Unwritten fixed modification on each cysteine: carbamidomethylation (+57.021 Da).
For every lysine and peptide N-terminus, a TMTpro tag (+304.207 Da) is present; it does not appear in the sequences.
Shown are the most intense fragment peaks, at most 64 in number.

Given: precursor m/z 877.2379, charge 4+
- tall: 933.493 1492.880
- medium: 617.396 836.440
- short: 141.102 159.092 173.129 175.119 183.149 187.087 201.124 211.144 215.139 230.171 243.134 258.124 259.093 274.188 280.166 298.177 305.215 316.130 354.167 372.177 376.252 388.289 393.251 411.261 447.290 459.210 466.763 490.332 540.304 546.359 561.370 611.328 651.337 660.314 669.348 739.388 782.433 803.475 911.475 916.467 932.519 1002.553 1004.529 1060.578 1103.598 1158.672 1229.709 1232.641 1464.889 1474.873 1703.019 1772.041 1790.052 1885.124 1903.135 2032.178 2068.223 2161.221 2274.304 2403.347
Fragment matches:
ion	m/z
y1	175.119
y2	274.188
y5	611.328
y6	739.388
y7	836.440
y8	933.493
y9	1004.529
y10	1103.598
y11	1232.641
b1	376.252
b2	447.290
b3	546.359
b4	617.396
b5	803.475
b6	932.519
b8	1060.578
b9	1492.880
b11	1703.019
b12	1790.052
b13	1903.135
b14	2032.178
b15	2161.221
b16	2274.304
b17	2403.347
y8-NH3	916.467
b9-H2O	1474.873
b12-H2O	1772.041
b13-H2O	1885.124
a9	1464.889
int. LS-CO	173.129
int. PL-CO	183.149
int. LS	201.124
int. PL	211.144
int. IE-CO	215.139
int. IE	243.134
int. AW	258.124
int. EE	259.093
int. PLS-H2O	280.166
int. PLS	298.177
int. WE	316.130
int. IEE-H2O	354.167
int. IEE	372.177
int. PLSI	411.261
int. SIEE	459.210
int. GK	490.332
int. PLSIE	540.304
int. AGK	561.370
int. PPQAHE	660.314
int. PLSIEE	669.348
imm(W)	159.092
tag ion	305.215
Best hit: AAVAWEAGKPLSIEEIEVAPPQAHEVR (99%)
PTMs: only the fixed ones
Monoisotopic mass: 3504.9226 Da
Share of listed intensity explained: 94%
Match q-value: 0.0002
Neutral mass: 3504.922 Da
Residues the ladder does not order: A7-G8, P10-L11, A23-E25

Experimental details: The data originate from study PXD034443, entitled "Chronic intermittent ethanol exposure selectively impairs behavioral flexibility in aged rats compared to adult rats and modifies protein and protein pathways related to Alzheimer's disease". The sample under study is from Rattus norvegicus. Digestion was done with trypsin. Mass spectrometer: Q Exactive HF.